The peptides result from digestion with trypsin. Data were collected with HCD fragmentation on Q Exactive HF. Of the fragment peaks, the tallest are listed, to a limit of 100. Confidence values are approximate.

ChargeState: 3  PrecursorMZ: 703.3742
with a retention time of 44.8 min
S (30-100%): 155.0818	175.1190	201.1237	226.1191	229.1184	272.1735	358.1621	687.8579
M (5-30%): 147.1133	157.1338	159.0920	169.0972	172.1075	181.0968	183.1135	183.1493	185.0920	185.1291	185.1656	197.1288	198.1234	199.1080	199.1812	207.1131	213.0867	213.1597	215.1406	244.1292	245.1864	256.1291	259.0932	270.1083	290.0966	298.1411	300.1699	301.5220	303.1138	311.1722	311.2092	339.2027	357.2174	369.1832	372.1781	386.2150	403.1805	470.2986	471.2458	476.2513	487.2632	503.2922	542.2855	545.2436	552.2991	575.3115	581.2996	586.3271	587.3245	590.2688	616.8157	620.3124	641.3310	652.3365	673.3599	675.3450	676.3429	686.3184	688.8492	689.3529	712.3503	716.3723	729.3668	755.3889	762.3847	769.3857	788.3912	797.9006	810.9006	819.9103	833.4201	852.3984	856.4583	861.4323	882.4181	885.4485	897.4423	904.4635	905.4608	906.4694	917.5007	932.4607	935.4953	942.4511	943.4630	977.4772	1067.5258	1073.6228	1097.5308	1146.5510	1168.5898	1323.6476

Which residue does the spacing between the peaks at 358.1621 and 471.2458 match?
The residue mass of leucine or isoleucine (L/I) is 113.0841, which matches the gap of 113.0837.

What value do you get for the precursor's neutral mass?
2107.101 Da, i.e. (m/z − 1.00728) × 3.

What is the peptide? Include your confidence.
VEEIAKQHPEAAAYTPGAIL
Conf.: high
Competing matches: none close

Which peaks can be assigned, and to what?
m/z 226.12: int PGA
m/z 229.12: b2
m/z 358.16: b3
m/z 201.12: a2
m/z 687.86: b13^2
m/z 245.19: y2
m/z 652.34: b12^2
m/z 470.30: y5
m/z 339.20: int PGAI
m/z 935.50: b8
m/z 810.90: b15-H2O^2
m/z 819.91: b15^2
m/z 471.25: b4
m/z 769.39: b14^2
m/z 932.46: b18^2
m/z 298.14: int PEA
m/z 581.30: b10^2
m/z 616.82: b11^2
m/z 256.13: int TPG
m/z 542.29: b5
m/z 372.18: int EEI

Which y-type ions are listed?
y2 and y5.

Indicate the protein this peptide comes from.
Adenylosuccinate lyase (purB, A0ABY6I271), residues 461 to 480.

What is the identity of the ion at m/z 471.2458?
Ion: b4. m/z: 471.2458. Corresponds to the first 4 residues (VEEI), charge 1+.

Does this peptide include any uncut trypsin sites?
1 found, after K6.